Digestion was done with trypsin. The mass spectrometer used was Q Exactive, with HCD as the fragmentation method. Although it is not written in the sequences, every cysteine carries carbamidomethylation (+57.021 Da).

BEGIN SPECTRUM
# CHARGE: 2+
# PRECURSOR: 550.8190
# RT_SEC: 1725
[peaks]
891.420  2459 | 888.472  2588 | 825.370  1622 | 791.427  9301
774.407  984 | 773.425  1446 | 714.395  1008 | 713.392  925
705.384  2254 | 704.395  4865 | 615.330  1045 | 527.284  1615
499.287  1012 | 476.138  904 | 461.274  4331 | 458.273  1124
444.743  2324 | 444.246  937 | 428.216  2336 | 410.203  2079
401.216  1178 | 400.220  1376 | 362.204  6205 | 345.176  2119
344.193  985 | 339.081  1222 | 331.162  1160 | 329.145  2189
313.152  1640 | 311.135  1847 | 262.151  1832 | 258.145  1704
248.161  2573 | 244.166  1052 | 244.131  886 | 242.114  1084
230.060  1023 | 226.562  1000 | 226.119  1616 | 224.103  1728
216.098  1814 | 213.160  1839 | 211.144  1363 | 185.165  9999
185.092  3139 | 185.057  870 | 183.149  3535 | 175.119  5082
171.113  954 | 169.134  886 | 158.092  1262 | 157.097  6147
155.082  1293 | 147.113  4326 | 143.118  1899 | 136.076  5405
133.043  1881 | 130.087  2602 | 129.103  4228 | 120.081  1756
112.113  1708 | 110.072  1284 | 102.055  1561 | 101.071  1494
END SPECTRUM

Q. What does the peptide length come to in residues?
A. Residue count: 11.

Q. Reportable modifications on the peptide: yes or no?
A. The answer is no.

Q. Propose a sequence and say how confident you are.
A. VLPSGSVVNTK
Est. probability: 99%

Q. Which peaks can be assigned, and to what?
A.
129.10 y1-H2O
130.09 y1-NH3
147.11 y1
185.17 a2
213.16 b2
224.10 int. PSG-H2O
226.12 int. GSV-H2O
242.11 int. PSG
244.13 int. GSV
248.16 y2
329.15 int. PSGS
331.16 int. SGSV
344.19 y3-H2O
345.18 y3-NH3
362.20 y3
400.22 int. SVVN
428.22 int. PSGSV
444.25 y4-NH3
444.74 y9 2+
461.27 y4
527.28 int. PSGSVV
704.40 y7
774.41 y8-NH3
791.43 y8
888.47 y9

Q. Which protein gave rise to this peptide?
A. Babos, isoform A (babos, Q9W258), residues 141 to 151.

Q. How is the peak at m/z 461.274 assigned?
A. Ion: y4. m/z: 461.274. Corresponds to the last 4 residues (VNTK), charge 1+.

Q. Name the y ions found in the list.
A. y1, y2, y3, y4, y7, y8 and y9.